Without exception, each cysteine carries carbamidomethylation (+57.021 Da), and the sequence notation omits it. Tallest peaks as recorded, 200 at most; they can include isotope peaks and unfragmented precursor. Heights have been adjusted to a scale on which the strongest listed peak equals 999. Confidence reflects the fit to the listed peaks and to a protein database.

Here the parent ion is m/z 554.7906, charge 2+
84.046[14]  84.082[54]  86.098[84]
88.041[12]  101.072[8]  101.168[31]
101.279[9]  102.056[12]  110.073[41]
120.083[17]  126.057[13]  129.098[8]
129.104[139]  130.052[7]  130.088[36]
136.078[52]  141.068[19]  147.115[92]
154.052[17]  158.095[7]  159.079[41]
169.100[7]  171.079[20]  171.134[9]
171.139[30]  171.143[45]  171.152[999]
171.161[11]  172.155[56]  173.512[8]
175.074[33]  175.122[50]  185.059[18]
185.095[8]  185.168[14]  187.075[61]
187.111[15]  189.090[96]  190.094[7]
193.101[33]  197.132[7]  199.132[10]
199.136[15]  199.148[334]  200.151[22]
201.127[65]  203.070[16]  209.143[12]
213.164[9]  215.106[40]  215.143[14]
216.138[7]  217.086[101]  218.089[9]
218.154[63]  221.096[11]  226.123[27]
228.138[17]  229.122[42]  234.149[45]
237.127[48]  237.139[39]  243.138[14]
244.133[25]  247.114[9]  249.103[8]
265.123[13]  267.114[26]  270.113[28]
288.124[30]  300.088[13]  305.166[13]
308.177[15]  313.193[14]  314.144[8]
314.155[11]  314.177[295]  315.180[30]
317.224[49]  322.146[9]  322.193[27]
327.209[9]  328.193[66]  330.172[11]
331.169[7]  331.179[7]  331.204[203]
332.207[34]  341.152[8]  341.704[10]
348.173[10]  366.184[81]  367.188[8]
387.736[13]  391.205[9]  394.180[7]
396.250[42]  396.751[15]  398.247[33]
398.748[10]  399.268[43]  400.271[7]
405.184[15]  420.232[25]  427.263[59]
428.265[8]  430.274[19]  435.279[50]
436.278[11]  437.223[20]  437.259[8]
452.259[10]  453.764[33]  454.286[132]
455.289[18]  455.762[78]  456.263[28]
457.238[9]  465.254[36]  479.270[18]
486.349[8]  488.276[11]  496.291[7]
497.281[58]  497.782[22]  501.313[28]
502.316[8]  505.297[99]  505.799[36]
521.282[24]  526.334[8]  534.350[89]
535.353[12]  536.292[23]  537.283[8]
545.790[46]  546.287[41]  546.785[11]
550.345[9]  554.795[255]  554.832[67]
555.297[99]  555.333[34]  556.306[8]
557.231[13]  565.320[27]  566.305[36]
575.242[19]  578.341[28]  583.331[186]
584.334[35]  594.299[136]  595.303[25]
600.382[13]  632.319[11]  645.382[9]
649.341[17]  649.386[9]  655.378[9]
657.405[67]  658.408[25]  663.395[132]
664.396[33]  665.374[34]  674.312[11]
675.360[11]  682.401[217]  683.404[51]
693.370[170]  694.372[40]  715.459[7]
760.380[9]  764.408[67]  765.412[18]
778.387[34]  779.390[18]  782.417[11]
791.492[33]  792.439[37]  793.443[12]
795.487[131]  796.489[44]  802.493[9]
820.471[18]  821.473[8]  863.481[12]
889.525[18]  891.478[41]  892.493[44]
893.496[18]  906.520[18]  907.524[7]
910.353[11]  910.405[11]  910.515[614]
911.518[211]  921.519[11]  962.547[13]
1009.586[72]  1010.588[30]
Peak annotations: y1 175.122, y2 322.193, y3 435.279, y4 534.350, y5 663.395, y6 791.492, y6++ 396.250, y7 906.520, y7++ 453.764, y8++ 497.281, b2 203.070, b5 575.242, b5++ 288.124, b6 674.312, y1-NH3 158.095, y2-NH3 305.166, y5-H2O 645.382, y6-NH3++ 387.736, y8-H2O++ 488.276, b2-H2O 185.059, b3-H2O 300.088, b5-H2O 557.231, a1 88.041, a2 175.074, precursor-H2O++ 545.790, precursor++ 554.795, immonium E-H2O 84.046, immonium K-NH3 84.082, immonium L/I 86.098, immonium E 102.056, immonium F 120.083, y6++ M+1 396.751, y8++ M+1 497.782, y4 M+1 535.353, precursor-H2O++ M+1 546.287, precursor-H2O++ M+2 546.785, precursor++ M+1 555.297, y5 M+1 664.396, y7 M+1 907.524
Candidates:
1. DSDKEVLFR (probable, 90%)
Modifications: none
Molecular formula: C48H77N13O17
Error: +9.6 ppm
Bond coverage: 8 of 8
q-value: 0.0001
Protein match: Aspartate--tRNA ligase, cytoplasmic (DPS1, P04802)
Position in protein: 104-112
Protein's organism: Saccharomyces cerevisiae
Measured neutral mass: 1107.567 Da

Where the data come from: Organism: Saccharomyces cerevisiae. Sample details: method: nano C18 LC, Orbitrap Fusion DDA, label-free. The sample was digested using trypsin. Fragmented using HCD.